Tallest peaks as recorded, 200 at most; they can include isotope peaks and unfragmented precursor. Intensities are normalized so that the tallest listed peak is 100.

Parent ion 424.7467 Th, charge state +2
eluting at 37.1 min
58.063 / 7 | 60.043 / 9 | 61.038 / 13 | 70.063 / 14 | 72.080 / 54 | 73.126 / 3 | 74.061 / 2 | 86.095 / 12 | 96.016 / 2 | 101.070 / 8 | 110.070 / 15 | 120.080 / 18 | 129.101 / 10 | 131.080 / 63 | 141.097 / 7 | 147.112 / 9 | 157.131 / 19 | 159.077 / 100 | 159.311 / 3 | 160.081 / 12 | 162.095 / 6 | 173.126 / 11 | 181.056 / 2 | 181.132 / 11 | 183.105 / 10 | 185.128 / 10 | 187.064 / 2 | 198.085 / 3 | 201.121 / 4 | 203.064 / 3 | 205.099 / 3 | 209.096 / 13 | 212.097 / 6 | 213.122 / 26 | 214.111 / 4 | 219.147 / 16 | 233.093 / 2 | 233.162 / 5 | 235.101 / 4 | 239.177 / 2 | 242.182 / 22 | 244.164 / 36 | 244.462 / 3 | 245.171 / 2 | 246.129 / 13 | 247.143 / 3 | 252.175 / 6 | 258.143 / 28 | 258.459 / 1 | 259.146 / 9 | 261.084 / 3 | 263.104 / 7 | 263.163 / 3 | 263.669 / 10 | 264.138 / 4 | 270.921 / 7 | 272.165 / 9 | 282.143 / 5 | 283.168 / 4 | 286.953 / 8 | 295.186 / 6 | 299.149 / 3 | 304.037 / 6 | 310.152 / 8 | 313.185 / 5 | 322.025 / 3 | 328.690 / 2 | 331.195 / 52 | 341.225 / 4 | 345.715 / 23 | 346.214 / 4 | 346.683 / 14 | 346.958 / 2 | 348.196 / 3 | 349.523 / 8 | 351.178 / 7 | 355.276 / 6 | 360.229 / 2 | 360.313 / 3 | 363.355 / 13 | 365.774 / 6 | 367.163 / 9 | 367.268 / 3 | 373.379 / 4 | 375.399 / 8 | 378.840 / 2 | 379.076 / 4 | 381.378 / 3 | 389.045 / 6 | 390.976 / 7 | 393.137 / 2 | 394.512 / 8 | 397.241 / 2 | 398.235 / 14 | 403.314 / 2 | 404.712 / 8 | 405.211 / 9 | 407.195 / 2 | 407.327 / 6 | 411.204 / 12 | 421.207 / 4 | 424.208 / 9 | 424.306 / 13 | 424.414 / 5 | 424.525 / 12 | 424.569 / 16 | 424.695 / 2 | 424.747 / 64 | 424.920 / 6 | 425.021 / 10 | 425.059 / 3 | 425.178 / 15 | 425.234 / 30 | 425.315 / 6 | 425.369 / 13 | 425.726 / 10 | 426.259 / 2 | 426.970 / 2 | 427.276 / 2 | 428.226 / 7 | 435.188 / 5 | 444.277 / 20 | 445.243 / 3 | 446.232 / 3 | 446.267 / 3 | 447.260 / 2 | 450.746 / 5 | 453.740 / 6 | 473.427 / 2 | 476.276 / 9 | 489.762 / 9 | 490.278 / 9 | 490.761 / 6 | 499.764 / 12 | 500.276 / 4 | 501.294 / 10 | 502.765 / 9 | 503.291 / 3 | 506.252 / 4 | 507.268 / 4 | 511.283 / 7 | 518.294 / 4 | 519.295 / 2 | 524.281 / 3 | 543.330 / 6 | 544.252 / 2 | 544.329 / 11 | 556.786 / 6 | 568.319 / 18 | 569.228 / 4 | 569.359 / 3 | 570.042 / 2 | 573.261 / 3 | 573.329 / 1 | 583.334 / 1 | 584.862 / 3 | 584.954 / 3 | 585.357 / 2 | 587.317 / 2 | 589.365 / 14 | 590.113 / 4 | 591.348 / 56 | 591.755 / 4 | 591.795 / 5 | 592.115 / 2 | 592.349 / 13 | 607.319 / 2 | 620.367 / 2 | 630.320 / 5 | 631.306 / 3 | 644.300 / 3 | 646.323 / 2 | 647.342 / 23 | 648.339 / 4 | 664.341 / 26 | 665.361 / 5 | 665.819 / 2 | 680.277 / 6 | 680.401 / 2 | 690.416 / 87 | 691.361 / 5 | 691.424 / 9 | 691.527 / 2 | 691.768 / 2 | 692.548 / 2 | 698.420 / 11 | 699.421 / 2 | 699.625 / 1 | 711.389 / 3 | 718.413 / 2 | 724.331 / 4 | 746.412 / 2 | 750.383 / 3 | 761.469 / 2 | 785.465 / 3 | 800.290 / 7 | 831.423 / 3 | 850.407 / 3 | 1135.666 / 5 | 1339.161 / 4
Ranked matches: {"SAVFLSPK": "99%"}
Theoretical neutral mass: 847.4804 Da | Mass error: -1.8 ppm | Explained intensity: 43% | Residues the ladder does not order: S1-A2
Explained peaks: 60.043 -> a1, 70.063 -> imm(P), 72.080 -> imm(V), 86.095 -> imm(L/I), 120.080 -> imm(F), 129.101 -> y1-H2O, 131.080 -> a2, 147.112 -> y1, 159.077 -> b2, 160.081 -> b2 isotope, 173.126 -> internal LS-CO, 201.121 -> internal LS, 219.147 -> internal VF-CO, 244.164 -> y2, 247.143 -> internal VF, 258.143 -> b3, 259.146 -> b3 isotope, 313.185 -> y3-H2O, 331.195 -> y3, 345.715 -> y6++, 346.214 -> y6++ isotope, 360.229 -> internal VFL, 405.211 -> b4, 424.747 -> prec++, 444.277 -> y4, 445.243 -> internal FLSP, 447.260 -> internal VFLS, 500.276 -> b5-H2O, 518.294 -> b5, 519.295 -> b5 isotope, 573.329 -> y5-H2O, 587.317 -> b6-H2O, 591.348 -> y5, 690.416 -> y6, 691.424 -> y6 isotope

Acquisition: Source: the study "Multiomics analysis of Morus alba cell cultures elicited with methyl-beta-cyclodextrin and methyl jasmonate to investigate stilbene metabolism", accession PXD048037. Sample origin: Morus alba. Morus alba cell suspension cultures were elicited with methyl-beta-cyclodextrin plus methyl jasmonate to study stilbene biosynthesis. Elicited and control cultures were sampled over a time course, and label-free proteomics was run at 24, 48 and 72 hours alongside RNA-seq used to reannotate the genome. Recorded for this sample: material: suspension culture cells; extract: total protein, phenol extraction, tryptic digest; time: 24 h. Digestion: trypsin. Note that the data were acquired on 6550 iFunnel Q-TOF LC/MS with CID fragmentation.